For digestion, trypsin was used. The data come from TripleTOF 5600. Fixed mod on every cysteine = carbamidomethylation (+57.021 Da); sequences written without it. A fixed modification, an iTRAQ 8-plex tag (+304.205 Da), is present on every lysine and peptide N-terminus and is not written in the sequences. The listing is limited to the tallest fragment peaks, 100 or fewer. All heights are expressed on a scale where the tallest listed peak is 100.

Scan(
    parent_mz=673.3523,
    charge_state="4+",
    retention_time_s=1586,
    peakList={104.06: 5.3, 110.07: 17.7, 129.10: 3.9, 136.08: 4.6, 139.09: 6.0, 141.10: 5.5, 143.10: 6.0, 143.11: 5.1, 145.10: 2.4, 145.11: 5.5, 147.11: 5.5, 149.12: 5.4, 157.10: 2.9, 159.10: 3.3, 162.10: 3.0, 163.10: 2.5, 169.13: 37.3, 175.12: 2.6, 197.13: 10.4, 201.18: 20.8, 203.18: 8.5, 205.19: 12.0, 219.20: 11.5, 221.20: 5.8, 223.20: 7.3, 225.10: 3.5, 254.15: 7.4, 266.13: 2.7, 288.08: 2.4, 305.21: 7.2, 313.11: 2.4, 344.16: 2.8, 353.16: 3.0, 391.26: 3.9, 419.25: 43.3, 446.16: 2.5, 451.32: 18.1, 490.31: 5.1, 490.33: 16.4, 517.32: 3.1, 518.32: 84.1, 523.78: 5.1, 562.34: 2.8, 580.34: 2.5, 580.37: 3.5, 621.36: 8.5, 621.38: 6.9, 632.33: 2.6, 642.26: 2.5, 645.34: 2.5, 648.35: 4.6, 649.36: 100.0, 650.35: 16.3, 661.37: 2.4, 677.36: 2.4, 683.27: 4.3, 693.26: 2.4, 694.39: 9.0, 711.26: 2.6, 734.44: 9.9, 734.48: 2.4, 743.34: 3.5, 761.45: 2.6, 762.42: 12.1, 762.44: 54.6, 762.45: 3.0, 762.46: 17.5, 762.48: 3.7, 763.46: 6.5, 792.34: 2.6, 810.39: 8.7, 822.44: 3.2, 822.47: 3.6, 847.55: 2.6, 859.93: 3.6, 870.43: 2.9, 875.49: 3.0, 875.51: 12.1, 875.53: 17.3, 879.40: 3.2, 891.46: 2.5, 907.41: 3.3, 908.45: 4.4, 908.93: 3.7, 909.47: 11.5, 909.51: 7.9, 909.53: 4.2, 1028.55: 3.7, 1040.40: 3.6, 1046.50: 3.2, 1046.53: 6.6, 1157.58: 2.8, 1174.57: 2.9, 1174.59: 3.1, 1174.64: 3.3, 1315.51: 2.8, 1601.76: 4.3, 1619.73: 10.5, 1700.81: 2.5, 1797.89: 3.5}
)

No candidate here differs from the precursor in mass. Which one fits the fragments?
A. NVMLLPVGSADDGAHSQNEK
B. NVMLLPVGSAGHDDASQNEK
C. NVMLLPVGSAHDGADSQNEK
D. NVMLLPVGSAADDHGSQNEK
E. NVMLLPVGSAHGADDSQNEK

A - NVMLLPVGSADDGAHSQNEK. Tally of matched b and y ions: 17 for A, 15 for B, 15 for C, 15 for D and 15 for E.

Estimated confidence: confident, 99%
Labelled peaks: 110.07 (imm(H)), 129.10 (int. VG-CO), 157.10 (int. VG), 169.13 (int. PV-CO), 197.13 (int. PV), 225.10 (int. HS), 266.13 (int. GAH), 288.08 (int. DDG), 305.21 (intact tag), 353.16 (int. HSQ), 391.26 (a1), 419.25 (b1), 451.32 (y1), 490.33 (a2), 518.32 (b2), 523.78 (y6^2+), 562.34 (y2-H2O), 580.37 (y2), 621.38 (a3), 632.33 (b3-NH3), 645.34 (y9^2+), 649.36 (b3), 677.36 (y3-NH3), 694.39 (y3), 762.45 (b4), 810.39 (y13^2+), 822.47 (y4), 847.55 (a5), 859.93 (y14^2+), 875.53 (b5), 891.46 (b15^2+), 908.45 (y15^2+), 909.51 (y5), 1028.55 (y6-H2O), 1157.58 (y8-NH3), 1601.76 (y13-H2O), 1619.73 (y13), 1700.81 (y14-H2O), 1797.89 (y15-H2O)